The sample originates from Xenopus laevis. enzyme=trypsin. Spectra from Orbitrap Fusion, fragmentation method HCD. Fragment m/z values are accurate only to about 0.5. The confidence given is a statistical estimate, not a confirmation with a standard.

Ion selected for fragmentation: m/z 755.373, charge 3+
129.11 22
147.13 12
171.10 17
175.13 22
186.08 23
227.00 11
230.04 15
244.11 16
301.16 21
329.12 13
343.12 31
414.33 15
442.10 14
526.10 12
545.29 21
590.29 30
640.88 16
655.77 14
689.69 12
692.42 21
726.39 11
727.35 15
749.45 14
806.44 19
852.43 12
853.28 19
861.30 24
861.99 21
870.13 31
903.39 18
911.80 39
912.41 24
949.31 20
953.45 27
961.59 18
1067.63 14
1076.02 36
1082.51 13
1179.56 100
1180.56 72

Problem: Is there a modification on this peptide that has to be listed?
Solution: Modifications to report: none.

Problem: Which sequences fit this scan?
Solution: IGGDVTGGVNNTPEFNFGGQKR [almost certain, 99%]

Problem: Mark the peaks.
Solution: 171.10 is b2, 175.13 is y1, 343.12 is b4, 442.10 is b5, 545.29 is y5, 590.29 is y10^2, 640.88 is y11^2, 692.42 is y6, 749.45 is precursor-H2O^3, 806.44 is y7, 852.43 is b10-H2O or y16-H2O^2, 861.30 is y16^2, 903.39 is y17-NH3^2 or y17-H2O^2, 911.80 is y17^2, 953.45 is y8, 961.59 is y18^2, 1076.02 is y21^2, 1082.51 is y9, 1179.56 is y10, 1180.56 is y10 M+1

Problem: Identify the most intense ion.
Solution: m/z 1179.56 is y10: the last 10 residues (PEFNFGGQKR), charge 1+.

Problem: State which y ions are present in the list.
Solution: y1, y5, y6, y7, y8, y9, y10, y11, y16, y17, y18 and y21.